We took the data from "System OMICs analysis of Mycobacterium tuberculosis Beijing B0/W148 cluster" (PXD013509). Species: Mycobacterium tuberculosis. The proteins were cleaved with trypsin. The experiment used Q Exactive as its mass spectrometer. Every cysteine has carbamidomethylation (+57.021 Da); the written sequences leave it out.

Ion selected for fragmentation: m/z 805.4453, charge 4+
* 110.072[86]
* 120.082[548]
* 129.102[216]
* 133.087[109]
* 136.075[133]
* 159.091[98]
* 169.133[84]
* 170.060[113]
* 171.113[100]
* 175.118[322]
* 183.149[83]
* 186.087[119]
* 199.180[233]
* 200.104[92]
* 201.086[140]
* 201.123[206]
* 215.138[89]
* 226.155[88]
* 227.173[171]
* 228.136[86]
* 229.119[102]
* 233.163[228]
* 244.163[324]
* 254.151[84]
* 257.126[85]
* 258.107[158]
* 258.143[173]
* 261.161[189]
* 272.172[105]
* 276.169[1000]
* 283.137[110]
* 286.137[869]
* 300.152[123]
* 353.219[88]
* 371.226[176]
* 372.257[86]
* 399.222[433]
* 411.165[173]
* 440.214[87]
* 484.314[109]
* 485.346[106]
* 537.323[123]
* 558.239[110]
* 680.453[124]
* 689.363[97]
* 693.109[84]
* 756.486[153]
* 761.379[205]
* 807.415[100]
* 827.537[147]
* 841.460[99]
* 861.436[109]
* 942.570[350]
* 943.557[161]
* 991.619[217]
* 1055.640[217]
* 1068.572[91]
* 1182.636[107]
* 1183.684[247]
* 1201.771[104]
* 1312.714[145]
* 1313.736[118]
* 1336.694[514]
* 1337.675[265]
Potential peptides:
1. GDIILFIDELHTLVGAGAAEGAIDAASILKPK 90%
Modified residues: none
Elemental formula: C146H240N36O45
Monoisotopic mass: 3217.7598 Da
Explained intensity: 40%
Bond coverage: 11 of 31
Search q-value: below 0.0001
Protein: ATP-dependent Clp protease ATP-binding subunit ClpC1 (clpC1, P9WPC9)
Position in protein: 280-311
Neutral mass: 3217.752 Da
Order taken from the database: G1-I3, L5-A19, G21-A22, A26-I28, P31-K32
Peak assignments: 110.072 immonium H, 120.082 immonium F, 129.102 y1-18, 186.087 int. GAG, 226.155 y2-18, 244.163 y2, 258.107 int. AEG, 258.143 a3, 286.137 b3, 300.152 int. AID, 371.226 a4, 372.257 y3, 399.222 b4, 485.346 y4, 756.486 y7, 827.537 y8, 942.570 y9, 1055.640 y10, 1183.684 y12, 1312.714 y13